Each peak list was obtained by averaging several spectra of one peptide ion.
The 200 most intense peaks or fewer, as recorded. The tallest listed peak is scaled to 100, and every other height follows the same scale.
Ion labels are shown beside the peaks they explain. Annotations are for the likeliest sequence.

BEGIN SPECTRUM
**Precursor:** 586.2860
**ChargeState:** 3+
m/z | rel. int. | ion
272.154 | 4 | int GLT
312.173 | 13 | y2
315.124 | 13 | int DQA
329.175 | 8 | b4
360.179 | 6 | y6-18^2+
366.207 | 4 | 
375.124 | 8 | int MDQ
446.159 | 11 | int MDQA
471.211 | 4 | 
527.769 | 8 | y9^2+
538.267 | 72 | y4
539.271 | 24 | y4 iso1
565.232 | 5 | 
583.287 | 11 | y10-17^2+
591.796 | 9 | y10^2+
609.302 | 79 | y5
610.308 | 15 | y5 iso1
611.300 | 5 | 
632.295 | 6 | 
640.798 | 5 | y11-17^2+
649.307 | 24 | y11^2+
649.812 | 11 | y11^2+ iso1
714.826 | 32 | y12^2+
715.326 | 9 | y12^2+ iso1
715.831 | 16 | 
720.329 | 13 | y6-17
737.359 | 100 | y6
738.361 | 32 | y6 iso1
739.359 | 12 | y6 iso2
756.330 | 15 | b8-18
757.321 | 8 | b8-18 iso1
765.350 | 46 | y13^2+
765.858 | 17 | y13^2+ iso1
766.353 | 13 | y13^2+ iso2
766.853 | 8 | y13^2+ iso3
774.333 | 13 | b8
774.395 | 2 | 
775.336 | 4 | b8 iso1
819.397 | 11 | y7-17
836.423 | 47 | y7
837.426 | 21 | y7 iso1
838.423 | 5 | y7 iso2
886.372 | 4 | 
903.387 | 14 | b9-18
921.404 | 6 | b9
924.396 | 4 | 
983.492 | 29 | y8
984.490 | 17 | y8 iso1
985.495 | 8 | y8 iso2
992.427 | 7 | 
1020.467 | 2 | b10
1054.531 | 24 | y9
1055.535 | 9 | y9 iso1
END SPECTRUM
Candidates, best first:
- GGLTMDQAFVQAPEHR (99%)
Mods: none
Elemental formula: C75H117N23O24S
Theoretical neutral mass: 1755.8363 Da
Matched intensity: 94%
Bond coverage: 11 of 15
Order not shown by the fragments: G1-L3, P13-E14, H15-R16

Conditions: Sample origin: Zea mays. Fragmentation was done with CID.